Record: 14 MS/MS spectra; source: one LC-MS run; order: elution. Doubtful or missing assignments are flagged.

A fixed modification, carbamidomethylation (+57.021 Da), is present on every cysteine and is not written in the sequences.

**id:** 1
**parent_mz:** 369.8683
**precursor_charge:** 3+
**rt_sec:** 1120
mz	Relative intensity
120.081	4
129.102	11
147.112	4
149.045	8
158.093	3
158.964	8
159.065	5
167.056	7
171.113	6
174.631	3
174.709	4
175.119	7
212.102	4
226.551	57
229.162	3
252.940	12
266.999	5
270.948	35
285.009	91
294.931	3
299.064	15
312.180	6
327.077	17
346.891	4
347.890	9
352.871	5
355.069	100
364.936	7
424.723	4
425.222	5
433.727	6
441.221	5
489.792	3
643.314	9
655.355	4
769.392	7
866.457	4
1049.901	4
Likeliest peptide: IGAPNTLEHR (prob. 0.90)
Stretches of unproven order: I1-G2, T6-L7
Fragment annotation: 158.093 [y1-NH3], 171.113 [b2], 175.119 [y1], 312.180 [y2], 424.723 [y7-H2O++], 425.222 [y7-NH3++], 433.727 [y7++], 441.221 [y3], 655.355 [y5], 769.392 [y6], 866.457 [y7]

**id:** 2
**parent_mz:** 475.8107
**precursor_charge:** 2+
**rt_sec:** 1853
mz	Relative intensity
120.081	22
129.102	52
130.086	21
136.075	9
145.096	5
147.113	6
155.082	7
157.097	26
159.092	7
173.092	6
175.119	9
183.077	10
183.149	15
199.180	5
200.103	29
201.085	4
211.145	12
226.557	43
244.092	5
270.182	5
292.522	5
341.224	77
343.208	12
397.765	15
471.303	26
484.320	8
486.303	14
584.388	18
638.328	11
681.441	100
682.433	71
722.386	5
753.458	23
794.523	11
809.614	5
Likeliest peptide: GVLPLKAPR (prob. 0.99)
Stretches of unproven order: G1-V2, A7-P8
Fragment annotation: 129.102 [a2], 157.097 [b2], 175.119 [y1], 183.149 [internal LP-CO], 211.145 [internal LP], 270.182 [b3], 341.224 [y6++], 343.208 [y3], 397.765 [y7++], 471.303 [y4], 584.388 [y5], 681.441 [y6], 794.523 [y7]

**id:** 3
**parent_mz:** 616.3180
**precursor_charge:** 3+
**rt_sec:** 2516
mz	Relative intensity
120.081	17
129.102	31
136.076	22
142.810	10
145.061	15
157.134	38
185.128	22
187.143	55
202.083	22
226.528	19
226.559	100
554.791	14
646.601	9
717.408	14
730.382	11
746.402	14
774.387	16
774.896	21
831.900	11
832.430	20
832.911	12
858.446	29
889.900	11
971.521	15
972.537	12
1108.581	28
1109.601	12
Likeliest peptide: IADGPDAVHIQQIGQRE (prob. 0.90)
Stretches of unproven order: I1-A2, G4-V8, Q12-E17
Fragment annotation: 157.134 [a2], 185.128 [b2], 554.791 [y9++], 730.382 [y6], 774.387 [y14++], 774.896 [y14++ isotope], 831.900 [y15++], 858.446 [y7], 971.521 [y8], 1108.581 [y9]

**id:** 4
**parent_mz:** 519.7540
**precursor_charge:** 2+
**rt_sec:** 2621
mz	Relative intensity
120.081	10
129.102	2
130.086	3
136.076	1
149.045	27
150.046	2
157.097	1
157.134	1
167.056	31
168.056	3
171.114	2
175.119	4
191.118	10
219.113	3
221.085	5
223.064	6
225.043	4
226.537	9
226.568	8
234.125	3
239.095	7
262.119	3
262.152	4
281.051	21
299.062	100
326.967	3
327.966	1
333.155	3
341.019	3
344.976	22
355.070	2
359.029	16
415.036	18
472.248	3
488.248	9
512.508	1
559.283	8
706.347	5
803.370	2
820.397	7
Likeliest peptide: AFNFAPESR (prob. 0.95)
Stretches of unproven order: A1-F2, P6-E7
Fragment annotation: 120.081 [imm F], 175.119 [y1], 191.118 [a2], 219.113 [b2], 262.152 [y2], 333.155 [b3], 488.248 [y4], 559.283 [y5], 706.347 [y6], 803.370 [y7-NH3], 820.397 [y7]

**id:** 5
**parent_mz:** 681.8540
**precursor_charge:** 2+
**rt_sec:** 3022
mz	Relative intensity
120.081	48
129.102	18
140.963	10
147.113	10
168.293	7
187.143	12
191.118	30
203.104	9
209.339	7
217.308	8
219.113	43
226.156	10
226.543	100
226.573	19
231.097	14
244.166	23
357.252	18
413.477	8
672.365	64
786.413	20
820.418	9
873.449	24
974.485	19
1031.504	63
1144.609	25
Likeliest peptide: FALGTSNPSALRE (prob. 0.99)
Stretches of unproven order: F1-A2, P8-E13
Fragment annotation: 120.081 [imm F], 191.118 [a2], 219.113 [b2], 672.365 [y6], 786.413 [y7], 873.449 [y8], 974.485 [y9], 1031.504 [y10], 1144.609 [y11]

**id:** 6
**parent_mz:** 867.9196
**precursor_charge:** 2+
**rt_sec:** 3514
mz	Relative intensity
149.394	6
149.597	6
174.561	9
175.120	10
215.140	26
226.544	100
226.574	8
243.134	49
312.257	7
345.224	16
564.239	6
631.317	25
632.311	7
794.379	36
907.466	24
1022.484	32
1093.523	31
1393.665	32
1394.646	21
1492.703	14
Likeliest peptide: IEVGNEADLYGNN(+0.98)GLR (prob. 0.95)
Stretches of unproven order: I1-E2, V3-E6, G11-N13, G14-L15
Fragment annotation: 175.120 [y1], 215.140 [a2], 243.134 [b2], 345.224 [y3], 631.317 [y6], 794.379 [y7], 907.466 [y8], 1022.484 [y9], 1093.523 [y10], 1492.703 [y14]

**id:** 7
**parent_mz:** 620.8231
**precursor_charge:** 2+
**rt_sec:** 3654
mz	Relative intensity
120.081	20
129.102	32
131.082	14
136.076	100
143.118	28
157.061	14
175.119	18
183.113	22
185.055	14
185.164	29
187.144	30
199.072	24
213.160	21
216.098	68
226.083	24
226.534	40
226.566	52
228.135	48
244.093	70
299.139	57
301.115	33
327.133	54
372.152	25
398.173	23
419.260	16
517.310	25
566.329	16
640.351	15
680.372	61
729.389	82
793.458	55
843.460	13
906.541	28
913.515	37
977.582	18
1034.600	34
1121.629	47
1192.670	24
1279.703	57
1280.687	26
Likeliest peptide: YYALPDLQTR at M+1 (prob. 0.99)
Stretches of unproven order: P5-D6, L7-T9
Fragment annotation: 136.076 [imm Y], 175.119 [y1], 299.139 [a2], 327.133 [b2], 398.173 [b3], 517.310 [y4], 729.389 [y6], 913.515 [y8]

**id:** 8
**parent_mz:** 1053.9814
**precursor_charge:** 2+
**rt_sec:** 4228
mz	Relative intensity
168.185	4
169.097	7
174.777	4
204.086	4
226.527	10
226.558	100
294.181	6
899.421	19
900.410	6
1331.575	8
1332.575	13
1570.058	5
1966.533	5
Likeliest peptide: APITTEYPYGDPSEEYFK (prob. 0.60) or other (prob. 0.40)
Fragment annotation: 169.097 [b2], 294.181 [y2], 899.421 [y7], 1331.575 [y11]

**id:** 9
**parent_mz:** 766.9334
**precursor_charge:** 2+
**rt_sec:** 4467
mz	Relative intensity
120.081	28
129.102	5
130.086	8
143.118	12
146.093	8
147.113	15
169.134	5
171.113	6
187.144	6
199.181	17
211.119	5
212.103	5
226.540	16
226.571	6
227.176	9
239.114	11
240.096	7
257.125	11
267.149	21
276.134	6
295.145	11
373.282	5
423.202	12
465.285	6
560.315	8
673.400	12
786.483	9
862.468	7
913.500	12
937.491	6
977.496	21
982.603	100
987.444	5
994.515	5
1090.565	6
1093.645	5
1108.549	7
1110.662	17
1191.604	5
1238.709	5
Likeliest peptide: unassigned

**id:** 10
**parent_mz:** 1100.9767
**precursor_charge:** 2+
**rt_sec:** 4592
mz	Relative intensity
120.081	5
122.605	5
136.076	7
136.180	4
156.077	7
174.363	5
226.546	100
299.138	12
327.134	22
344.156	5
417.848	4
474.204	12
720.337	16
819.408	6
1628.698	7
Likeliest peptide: YYFVYNSDSNEVGFATTSH (prob. 0.90)
Stretches of unproven order: Y5-E11, G13-T16, T17-S18
Fragment annotation: 120.081 [imm F], 136.076 [imm Y], 156.077 [y1], 299.138 [a2], 327.134 [b2], 344.156 [y3], 474.204 [b3], 720.337 [y7], 819.408 [y8], 1628.698 [y15]

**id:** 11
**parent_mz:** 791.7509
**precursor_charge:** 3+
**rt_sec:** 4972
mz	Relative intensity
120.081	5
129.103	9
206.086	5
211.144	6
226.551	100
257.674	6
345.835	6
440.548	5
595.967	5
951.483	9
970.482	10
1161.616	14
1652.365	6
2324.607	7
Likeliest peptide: KAIADVEDQLQPLLAQYEAEK at M+1 (prob. 0.60) or other (prob. 0.40)
Fragment annotation: 129.103 [y1-H2O], 951.483 [y8], 970.482 [b9], 1161.616 [y10]

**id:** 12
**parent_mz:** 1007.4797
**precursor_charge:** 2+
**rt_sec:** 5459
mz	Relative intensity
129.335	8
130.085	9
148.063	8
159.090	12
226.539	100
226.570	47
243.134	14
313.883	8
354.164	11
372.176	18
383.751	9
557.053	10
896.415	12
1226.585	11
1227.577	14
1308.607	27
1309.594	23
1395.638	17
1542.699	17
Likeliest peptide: ELEVFSPLSDGDFTVSDR at M+1 (prob. 0.90)
Stretches of unproven order: E1-L2, P7-D10, G11-R18
Fragment annotation: 243.134 [b2], 354.164 [b3-H2O], 372.176 [b3], 896.415 [y8], 1308.607 [y12], 1395.638 [y13], 1542.699 [y14]

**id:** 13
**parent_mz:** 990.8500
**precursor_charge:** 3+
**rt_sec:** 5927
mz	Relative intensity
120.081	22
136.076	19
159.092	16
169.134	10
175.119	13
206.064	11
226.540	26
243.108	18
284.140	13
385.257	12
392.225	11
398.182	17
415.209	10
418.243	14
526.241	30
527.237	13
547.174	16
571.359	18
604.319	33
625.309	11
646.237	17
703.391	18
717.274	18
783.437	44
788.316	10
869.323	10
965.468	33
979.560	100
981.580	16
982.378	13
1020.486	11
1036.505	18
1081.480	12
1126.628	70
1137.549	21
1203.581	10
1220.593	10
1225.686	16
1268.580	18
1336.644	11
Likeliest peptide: GPNGAFTEFVSLPWNQVFPVPDSVPLR (prob. 0.90)
Stretches of unproven order: G1-V10, S11-L12, P13-Q16, P19-V20, P21-D22, S23-V24, P25-L26
Fragment annotation: 120.081 [imm F], 159.092 [imm W], 175.119 [y1], 243.108 [internal NQ], 284.140 [internal PW], 385.257 [y3], 392.225 [y7++], 398.182 [internal PWN], 526.241 [b6-H2O], 571.359 [y5], 625.309 [internal PWNQV], 783.437 [y7], 979.560 [y9], 1020.486 [b10], 1126.628 [y10], 1203.581 [b12-NH3], 1220.593 [b12], 1225.686 [y11]

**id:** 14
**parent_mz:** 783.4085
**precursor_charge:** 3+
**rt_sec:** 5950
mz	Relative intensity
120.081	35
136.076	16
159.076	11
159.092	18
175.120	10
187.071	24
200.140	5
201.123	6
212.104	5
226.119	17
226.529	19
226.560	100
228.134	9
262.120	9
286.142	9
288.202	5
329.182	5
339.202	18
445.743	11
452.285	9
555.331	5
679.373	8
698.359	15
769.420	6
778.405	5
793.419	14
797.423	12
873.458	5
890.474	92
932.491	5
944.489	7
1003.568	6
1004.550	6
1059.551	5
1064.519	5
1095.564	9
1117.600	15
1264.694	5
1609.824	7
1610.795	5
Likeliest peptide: DAVPQLIMDVFNLPNYEVLR at M+2 (prob. 0.45) or DAVPQ(+0.98)LIMDVFNLPNYEVLR at M+1 (prob. 0.40) or other (prob. 0.15)
A deamidated peptide is hard to tell from a heavier isotope of the unmodified one.
Fragment annotation (first sequence): 120.081 [imm F], 136.076 [imm Y], 159.076 [a2], 175.120 [y1], 187.071 [b2], 200.140 [internal NL-CO], 212.104 [internal PN], 226.119 [internal PQ], 228.134 [internal NL], 262.120 [internal FN], 286.142 [b3], 288.202 [y2], 339.202 [internal PQL], 445.743 [y7++], 452.285 [internal PQLI], 679.373 [y5], 698.359 [internal PQLIMD], 793.419 [y6], 873.458 [y7-NH3], 890.474 [y7], 1003.568 [y8], 1117.600 [y9], 1609.824 [y13]

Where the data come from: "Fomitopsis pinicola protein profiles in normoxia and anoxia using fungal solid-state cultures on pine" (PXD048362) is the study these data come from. The specimen is from Fomitopsis pinicola. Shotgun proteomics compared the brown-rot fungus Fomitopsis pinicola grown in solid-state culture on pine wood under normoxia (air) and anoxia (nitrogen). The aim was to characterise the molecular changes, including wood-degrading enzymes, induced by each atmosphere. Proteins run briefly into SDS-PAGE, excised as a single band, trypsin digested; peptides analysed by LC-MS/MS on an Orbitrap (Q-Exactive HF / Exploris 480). The digesting enzyme was trypsin. Spectra were acquired on Orbitrap Exploris 480.